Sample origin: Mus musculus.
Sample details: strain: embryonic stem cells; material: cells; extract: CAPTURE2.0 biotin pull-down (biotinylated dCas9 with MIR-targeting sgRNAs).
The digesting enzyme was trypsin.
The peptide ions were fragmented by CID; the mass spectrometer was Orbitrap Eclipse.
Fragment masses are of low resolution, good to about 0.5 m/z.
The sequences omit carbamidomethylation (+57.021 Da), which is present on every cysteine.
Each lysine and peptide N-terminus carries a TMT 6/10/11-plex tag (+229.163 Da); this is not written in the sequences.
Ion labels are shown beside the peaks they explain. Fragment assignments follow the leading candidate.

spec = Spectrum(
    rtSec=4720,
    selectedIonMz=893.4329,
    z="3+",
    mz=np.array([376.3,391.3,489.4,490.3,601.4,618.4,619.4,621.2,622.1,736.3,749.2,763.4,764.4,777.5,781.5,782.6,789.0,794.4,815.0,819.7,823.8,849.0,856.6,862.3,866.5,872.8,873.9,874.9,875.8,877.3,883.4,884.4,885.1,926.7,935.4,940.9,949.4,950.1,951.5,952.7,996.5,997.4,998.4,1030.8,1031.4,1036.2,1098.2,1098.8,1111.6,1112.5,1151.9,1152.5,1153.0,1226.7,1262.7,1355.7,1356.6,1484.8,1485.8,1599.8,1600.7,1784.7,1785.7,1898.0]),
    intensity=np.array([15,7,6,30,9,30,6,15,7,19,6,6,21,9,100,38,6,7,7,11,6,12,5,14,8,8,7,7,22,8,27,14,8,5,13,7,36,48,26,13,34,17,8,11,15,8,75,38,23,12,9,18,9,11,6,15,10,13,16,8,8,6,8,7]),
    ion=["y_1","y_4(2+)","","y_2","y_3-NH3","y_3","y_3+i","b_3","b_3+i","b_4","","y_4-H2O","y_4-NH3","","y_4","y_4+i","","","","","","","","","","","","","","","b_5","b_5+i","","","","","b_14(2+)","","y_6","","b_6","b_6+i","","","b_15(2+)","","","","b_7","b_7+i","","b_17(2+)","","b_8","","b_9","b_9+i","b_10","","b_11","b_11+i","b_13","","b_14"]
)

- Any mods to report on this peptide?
  No modification to report.

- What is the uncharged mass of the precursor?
  2677.277 Da. Working: subtract the proton mass 1.00728 from the m/z, then multiply by 3.

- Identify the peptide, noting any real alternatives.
  DYLDFLDDEEDQGIYQNK
Est. probability: 99%

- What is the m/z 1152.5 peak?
  m/z 1152.5, ion b_17(2+), the first 17 residues (DYLDFLDDEEDQGIYQN), charge 2+.

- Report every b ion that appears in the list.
  b3, b4, b5, b6, b7, b8, b9, b10, b11, b13, b14, b15 and b17.